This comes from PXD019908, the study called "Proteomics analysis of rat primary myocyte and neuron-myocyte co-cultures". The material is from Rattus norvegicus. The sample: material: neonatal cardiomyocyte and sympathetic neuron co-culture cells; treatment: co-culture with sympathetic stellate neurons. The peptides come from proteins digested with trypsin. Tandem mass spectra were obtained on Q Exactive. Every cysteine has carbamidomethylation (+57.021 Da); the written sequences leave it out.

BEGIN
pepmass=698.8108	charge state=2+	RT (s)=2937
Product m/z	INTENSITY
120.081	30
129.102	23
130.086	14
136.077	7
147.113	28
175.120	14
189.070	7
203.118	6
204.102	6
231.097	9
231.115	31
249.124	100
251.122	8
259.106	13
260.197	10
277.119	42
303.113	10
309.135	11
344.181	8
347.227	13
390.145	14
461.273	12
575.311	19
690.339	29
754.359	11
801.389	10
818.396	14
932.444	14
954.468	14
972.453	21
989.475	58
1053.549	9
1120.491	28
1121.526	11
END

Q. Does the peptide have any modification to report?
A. No modification to report.

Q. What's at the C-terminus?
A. K, lysine.

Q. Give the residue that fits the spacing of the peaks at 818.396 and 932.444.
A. Gap of 114.048 observed, consistent with residue mass 114.043 for asparagine (N).

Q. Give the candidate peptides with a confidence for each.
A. EFMGNQDNNSLK
Match confidence: 0.99

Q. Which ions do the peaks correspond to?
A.
- a(2), 249.124
- y(9), 989.475
- b(2), 277.119
- F immonium, 120.081
- y(6), 690.339
- y(1), 147.113
- y(10), 1120.491
- y(1)-H2O, 129.102
- y(9)-NH3, 972.453
- y(5), 575.311
- b(3)-H2O, 390.145
- y(8), 932.444
- y(1)-NH3, 130.086
- y(7), 818.396
- b(2)-H2O, 259.106
- y(3), 347.227
- y(4), 461.273
- y(2), 260.197
- int(MGN), 303.113
- y(7)-NH3, 801.389
- int(MG), 189.070